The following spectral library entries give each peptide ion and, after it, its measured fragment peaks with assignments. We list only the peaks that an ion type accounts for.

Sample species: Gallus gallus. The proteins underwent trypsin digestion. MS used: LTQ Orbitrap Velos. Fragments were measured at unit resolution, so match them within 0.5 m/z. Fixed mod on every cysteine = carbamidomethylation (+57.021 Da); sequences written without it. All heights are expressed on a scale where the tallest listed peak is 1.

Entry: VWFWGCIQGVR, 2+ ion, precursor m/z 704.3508
- 258.21   0.06 a2
- 286.20   0.24 b2
- 331.26   0.11 y3
- 433.24   0.24 b3
- 434.39   0.04 b3 iso1
- 459.34   0.12 y4
- 561.75   0.18 y9++
- 572.42   0.11 y5
- 591.31   0.07 a4
- 619.30   0.13 b4
- 655.01   0.10 y10++
- 676.34   0.09 b5
- 677.45   0.04 b5 iso1
- 732.47   0.18 y6
- 733.40   0.04 y6 iso1
- 789.52   1.00 y7
- 790.50   0.25 y7 iso1
- 836.51   0.04 b6
- 949.59   0.11 b7
- 950.64   0.03 b7 iso1
- 975.58   0.71 y8
- 976.63   0.23 y8 iso1
- 1077.52   0.08 b8
- 1078.61   0.05 b8 iso1
- 1122.63   0.70 y9
- 1123.61   0.32 y9 iso1
- 1233.67   0.06 b10
- 1234.76   0.05 b10 iso1
Match confidence: very strong, 99%

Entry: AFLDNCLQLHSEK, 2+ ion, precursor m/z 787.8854
- 363.30   0.32 y3
- 482.34   0.19 y4-H2O
- 500.30   0.43 y4
- 501.27   0.09 y4 iso1
- 565.06   0.47 y9++
- 595.37   0.10 y5-H2O
- 613.44   0.71 y5
- 614.38   0.16 y5 iso1
- 622.58   0.31 y10++
- 679.09   1.00 y11++
- 703.53   0.06 b6-H2O
- 723.47   0.16 y6-H2O
- 724.55   0.23 y6-NH3
- 725.53   0.07 y6-NH3 iso1
- 741.53   0.40 y6
- 742.53   0.18 y6 iso1
- 752.66   0.32 y12++
- 834.52   0.06 b7
- 854.60   0.37 y7
- 855.62   0.22 y7 iso1
- 945.53   0.07 b8-NH3
- 946.45   0.06 b8-NH3 iso1
- 997.57   0.06 y8-NH3
- 1014.59   0.38 y8
- 1015.59   0.21 y8 iso1
- 1058.53   0.08 b9-NH3
- 1059.64   0.06 b9-NH3 iso1
- 1075.54   0.12 b9
- 1128.66   0.41 y9
- 1129.64   0.28 y9 iso1
- 1212.64   0.35 b10
- 1213.65   0.20 b10 iso1
- 1226.59   0.09 y10-NH3
- 1243.62   0.38 y10
- 1244.62   0.26 y10 iso1
- 1299.80   0.07 b11
- 1356.76   0.10 y11
- 1357.82   0.08 y11 iso1
- 1428.83   0.08 b12
Match confidence: very strong, 99%

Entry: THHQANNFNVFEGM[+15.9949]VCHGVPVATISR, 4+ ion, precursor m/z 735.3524
- 475.89   0.16 b8++ or y13-H2O+++
- 532.95   0.31 b9++
- 547.41   0.04 y5
- 582.43   0.47 b10++
- 655.87   0.09 b11++
- 743.53   0.14 y7
- 744.53   0.04 y7 iso1
- 750.66   0.11 y14++
- 803.49   0.02 b7
- 815.05   0.22 y15++
- 822.56   0.05 b14++
- 888.69   1.00 y16++
- 899.66   0.03 y9
- 938.24   0.22 y17++
- 950.54   0.03 b8
- 995.23   0.34 y18++
- 1064.55   0.02 b9
- 1098.69   0.16 b19++
Match confidence: very strong, 99%